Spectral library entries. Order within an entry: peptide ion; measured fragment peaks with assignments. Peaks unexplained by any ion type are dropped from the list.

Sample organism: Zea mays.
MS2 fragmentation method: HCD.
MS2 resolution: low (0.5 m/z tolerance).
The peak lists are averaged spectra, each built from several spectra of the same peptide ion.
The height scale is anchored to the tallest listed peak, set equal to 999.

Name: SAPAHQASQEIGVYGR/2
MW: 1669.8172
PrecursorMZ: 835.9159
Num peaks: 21
159.0 123 b2+
175.0 113 y1+
238.1 122 b3-H2O+
256.0 170 b3+
327.1 297 b4+
395.1 118 y3+
464.2 130 b5+
494.4 148 y4+
551.3 213 y5+
592.3 245 b6+
663.2 112 b7+
664.2 145 y6+
672.8 424 y12++
757.1 999 y14++
793.4 135 y7+
1008.5 267 y9+
1079.5 471 y10+
1080.4 388 y10+ M+1
1207.6 487 y11+
1208.6 366 y11+ M+1
1344.7 111 y12+
Conf.: near certain, 99%

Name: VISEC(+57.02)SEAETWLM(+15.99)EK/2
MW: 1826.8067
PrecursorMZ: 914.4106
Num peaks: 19
147.1 525 y1+
159.1 542 imm(W)
213.1 671 b2+
258.1 384 y2-H2O+
276.1 362 y2+
423.1 515 y3+
429.2 161 b4+
536.2 999 y4+
722.3 614 y5+
952.4 341 y7+
1023.4 990 y8+
1024.5 137 y8+ M+1
1152.5 666 y9+
1239.5 386 y10+
1240.5 197 y10+ M+1
1399.6 507 y11+
1400.6 298 y11+ M+1
1615.7 434 y13+
1616.7 289 y13+ M+1
Conf.: near certain, 99%

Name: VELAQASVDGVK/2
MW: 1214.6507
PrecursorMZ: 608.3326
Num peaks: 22
147.1 302 y1+
201.2 628 a2+
229.2 999 b2+
286.2 74 y3-NH3+
303.3 254 y3+
342.2 347 b3+
385.3 70 a4+
395.2 58 b4-H2O+
418.3 190 y4+
517.4 138 y5+
604.4 273 y6+
605.5 62 y6+ M+1
675.5 518 y7+
676.5 132 y7+ M+1
681.4 63 b7-H2O+
803.5 306 y8+
804.6 89 y8+ M+1
874.6 676 y9+
875.6 212 y9+ M+1
987.7 462 y10+
988.7 172 y10+ M+1
1116.7 81 y11+
Conf.: near certain, 99%

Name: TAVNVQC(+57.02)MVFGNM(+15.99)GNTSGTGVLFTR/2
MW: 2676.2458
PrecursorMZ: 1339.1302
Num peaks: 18
536.2 999 y4+
537.3 238 y4+ M+1
635.3 308 y5+
692.3 689 y6+
793.4 239 y7+
850.4 572 y8+
887.3 230 b8-NH3+
937.4 640 y9+
985.5 188 b9-H2O+
1038.4 497 y10+
1152.5 206 y11+
1209.6 633 y12+
1304.6 218 b12-NH3+
1356.6 213 y13+
1527.7 599 y15+
1528.7 277 y15+ M+1
1674.9 387 y16+
1675.7 258 y16+ M+1
Conf.: near certain, 98%